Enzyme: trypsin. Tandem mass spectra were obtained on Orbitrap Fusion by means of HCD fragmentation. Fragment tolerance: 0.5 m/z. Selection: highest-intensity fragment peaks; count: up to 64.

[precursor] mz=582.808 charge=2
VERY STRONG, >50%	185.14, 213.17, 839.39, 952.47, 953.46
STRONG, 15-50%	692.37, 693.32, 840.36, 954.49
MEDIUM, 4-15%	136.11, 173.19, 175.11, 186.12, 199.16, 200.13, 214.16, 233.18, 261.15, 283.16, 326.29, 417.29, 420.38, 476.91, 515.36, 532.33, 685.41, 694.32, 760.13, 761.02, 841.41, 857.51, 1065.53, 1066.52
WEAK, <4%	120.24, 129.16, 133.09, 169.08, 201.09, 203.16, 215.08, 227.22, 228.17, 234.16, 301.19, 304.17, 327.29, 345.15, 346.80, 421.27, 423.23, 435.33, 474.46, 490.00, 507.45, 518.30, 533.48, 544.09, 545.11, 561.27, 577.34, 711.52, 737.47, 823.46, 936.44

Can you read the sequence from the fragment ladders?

A neutral mass of 1163.601 Da follows from the precursor at m/z 582.808 with charge 2+.

y ions in order from the C-terminus, measured from water plus a proton (19.018):
y1 175.11: +156.09 = R
y2 304.17: +129.06 = E
y3 417.29: +113.12 = L/I
y4 532.33: +115.04 = D
y5 692.37: +160.04 = C(+57.02)
y6 839.39: +147.02 = F
y7 952.47: +113.08 = L/I
y8 1065.53: +113.06 = L/I
Whole peptide (MH+) minus the last y ion: 99.08 = V

The b series goes from the N-terminus, and its starting value is a proton (1.007):
b2 213.17: +212.16 = possibly D + P, or L/I + V (order not shown)
b3 326.29: +113.12 = L/I

The assignment is VILFC(+57.02)DIER, and calculation gives its mass as 1163.601 Da. The masses do not tell L from I, so that choice is not read from the ladders.

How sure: 99%
Peak identities: F immonium (120.24) | y1 (175.11) | a2 (185.14) | b2 (213.17) | y2 (304.17) | b3 (326.29) | y5(2+) (346.80) | y3 (417.29) | y6(2+) (420.38) | y7(2+) (476.91) | y4-NH3 (515.36) | y4 (532.33) | y5 (692.37) | y5 isotope (693.32) | y6 (839.39) | y6 isotope (840.36) | y7 (952.47) | y7 isotope (953.46) | y8 (1065.53)